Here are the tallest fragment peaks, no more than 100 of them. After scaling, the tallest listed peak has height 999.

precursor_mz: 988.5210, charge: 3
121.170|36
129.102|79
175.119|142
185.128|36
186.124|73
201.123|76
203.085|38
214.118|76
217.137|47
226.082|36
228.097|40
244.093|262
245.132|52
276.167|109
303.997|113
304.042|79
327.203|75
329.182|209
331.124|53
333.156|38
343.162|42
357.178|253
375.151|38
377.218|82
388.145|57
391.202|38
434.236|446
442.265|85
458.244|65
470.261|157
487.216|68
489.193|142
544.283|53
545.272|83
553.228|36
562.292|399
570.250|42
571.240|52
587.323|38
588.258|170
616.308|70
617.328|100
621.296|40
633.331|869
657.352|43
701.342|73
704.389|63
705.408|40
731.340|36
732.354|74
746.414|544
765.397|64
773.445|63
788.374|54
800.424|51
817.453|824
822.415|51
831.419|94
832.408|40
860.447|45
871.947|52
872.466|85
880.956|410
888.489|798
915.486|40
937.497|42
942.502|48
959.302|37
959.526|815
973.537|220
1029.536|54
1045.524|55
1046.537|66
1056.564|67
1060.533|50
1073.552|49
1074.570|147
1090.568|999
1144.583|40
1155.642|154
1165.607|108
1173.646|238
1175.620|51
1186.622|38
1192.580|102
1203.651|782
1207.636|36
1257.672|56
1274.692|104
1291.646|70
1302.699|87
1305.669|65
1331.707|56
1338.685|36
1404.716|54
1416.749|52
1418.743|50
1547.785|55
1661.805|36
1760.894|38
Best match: GADILFDKITVTGSENVIMAAALAQGTTR [99%]
Modifications: none
Molecular formula: C128H215N35O43S
Monoisotopic mass: 2962.5434 Da
Intensity explained: 84%
Backbone bonds with an ion: 26 of 28
Taxon: Helicobacter cinaedi
Marked peaks: 175.119 is y1, 185.128 is int. AL, 186.124 is int. NV-CO, 201.123 is int. TV, 203.085 is int. MA, 214.118 is int. NV, 217.137 is int. IM-CO, 226.082 is b3-H2O, 244.093 is b3, 245.132 is int. IM, 276.167 is y2, 327.203 is int. NVI, 329.182 is a4, 331.124 is int. SEN, 343.162 is int. ENV, 357.178 is b4, 375.151 is int. TGSE, 377.218 is y3, 388.145 is int. GSEN, 434.236 is y4, 442.265 is a5, 458.244 is int. NVIM, 470.261 is b5, 544.283 is y5-H2O, 545.272 is y5-NH3, 562.292 is y5, 587.323 is b11²⁺, 616.308 is y6-NH3, 617.328 is b6, 633.331 is y6, 657.352 is b13-H2O²⁺, 732.354 is b7, 746.414 is y7, 765.397 is b15-H2O²⁺, 800.424 is y8-NH3, 817.453 is y8, 822.415 is b16-H2O²⁺, 831.419 is b16²⁺, 860.447 is b8, 871.947 is b17-H2O²⁺, 880.956 is b17²⁺, 888.489 is y9, 937.497 is b18²⁺, 942.502 is y10-NH3, 959.526 is y10, 973.537 is b9, 1029.536 is b20-H2O²⁺, 1056.564 is b10-H2O, 1073.552 is y11-NH3, 1074.570 is b10, 1090.568 is y11, 1155.642 is b11-H2O, 1165.607 is y23-NH3²⁺, 1173.646 is b11, 1186.622 is y12-NH3, 1203.651 is y12, 1257.672 is b12-NH3, 1274.692 is b12, 1302.699 is y13, 1331.707 is b13, 1416.749 is y14, 1418.743 is b14, 1547.785 is b15, 1760.894 is b17

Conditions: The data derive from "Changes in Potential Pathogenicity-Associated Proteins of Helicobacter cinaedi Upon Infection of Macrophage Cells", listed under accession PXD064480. Origin (species): Helicobacter cinaedi CCUG 18818 = ATCC BAA-847. Sample conditions: strain: ATCC BAA-847. The digestion used trypsin. Spectra were acquired on Q Exactive HF.